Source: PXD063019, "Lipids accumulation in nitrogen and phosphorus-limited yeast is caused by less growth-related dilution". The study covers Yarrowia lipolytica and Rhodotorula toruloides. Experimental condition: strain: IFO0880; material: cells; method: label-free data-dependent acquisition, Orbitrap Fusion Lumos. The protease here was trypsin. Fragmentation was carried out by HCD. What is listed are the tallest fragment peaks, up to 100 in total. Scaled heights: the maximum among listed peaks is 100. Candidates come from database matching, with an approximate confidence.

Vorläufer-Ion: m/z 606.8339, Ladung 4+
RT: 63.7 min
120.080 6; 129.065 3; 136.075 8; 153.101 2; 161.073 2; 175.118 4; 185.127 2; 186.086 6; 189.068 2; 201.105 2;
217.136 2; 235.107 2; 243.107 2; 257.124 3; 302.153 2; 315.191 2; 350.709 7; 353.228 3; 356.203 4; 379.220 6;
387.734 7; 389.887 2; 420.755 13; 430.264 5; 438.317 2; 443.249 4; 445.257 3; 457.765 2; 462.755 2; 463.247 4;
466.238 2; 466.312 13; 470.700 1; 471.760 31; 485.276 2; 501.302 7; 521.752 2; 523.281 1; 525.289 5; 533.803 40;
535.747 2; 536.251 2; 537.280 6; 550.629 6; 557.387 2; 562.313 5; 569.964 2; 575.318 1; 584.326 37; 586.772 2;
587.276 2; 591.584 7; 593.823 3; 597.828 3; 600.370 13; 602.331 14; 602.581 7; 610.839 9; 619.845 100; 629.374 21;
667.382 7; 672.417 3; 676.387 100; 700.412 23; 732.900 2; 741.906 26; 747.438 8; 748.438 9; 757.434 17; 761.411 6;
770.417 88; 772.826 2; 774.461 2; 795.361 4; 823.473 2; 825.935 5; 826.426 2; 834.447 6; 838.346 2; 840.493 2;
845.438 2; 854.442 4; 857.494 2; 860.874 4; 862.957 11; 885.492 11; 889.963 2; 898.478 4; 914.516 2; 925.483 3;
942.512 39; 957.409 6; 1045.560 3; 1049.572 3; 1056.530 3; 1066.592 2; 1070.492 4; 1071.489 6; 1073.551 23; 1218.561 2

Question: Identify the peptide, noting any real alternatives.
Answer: RPVIYAGQGMLATPEGPELLRR
Estimated confidence: near certain

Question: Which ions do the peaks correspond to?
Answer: [(129.07, "int(AG)"), (136.08, "imm. Y"), (161.07, "int(GM-CO)"), (175.12, "y1"), (185.13, "int(LA)"), (186.09, "int(GQ)"), (189.07, "int(GM)"), (235.11, "int(YA)"), (243.11, "int(GQG)"), (257.12, "int(AGQ)"), (302.15, "int(GML)"), (315.19, "b5^2"), (350.71, "b6^2"), (353.23, "b3"), (356.20, "y9^3"), (379.22, "b7^2"), (389.89, "y10^3"), (420.76, "y7^2"), (438.32, "a4"), (443.25, "b8^2"), (462.76, "b9-H2O^2"), (463.25, "b9-NH3^2"), (466.31, "b4"), (471.76, "b9^2"), (485.28, "y8^2"), (525.29, "y9-NH3^2"), (533.80, "y9^2"), (537.28, "b10^2"), (557.39, "y4"), (575.32, "y10-H2O^2"), (584.33, "y10^2"), (593.82, "b11^2"), (602.33, "parent-H2O^4"), (602.58, "parent-NH3^4"), (610.84, "y11-H2O^2"), (619.85, "y11^2"), (629.37, "b5"), (667.38, "y12-H2O^2"), (672.42, "a6"), (676.39, "y12^2"), (700.41, "b6"), (732.90, "y13-H2O^2"), (741.91, "y13^2"), (757.43, "b7"), (761.41, "y14-H2O^2"), (770.42, "y14^2"), (823.47, "y7-NH3"), (825.94, "y15-NH3^2"), (834.45, "y15^2"), (854.44, "y16-NH3^2"), (857.49, "a8"), (862.96, "y16^2"), (885.49, "b8"), (889.96, "y17-NH3^2"), (898.48, "y17^2"), (914.52, "a9"), (925.48, "b9-NH3"), (942.51, "b9"), (1045.56, "a10"), (1049.57, "y9-NH3"), (1056.53, "b10-NH3"), (1066.59, "y9"), (1073.55, "b10")]
Probable co-eluting peptide: SETMHGVTNLFVAPSVK (3+), giving y4 430.26, y5 501.30, y6 600.37, y7 747.44, b9 957.41, b10 1070.49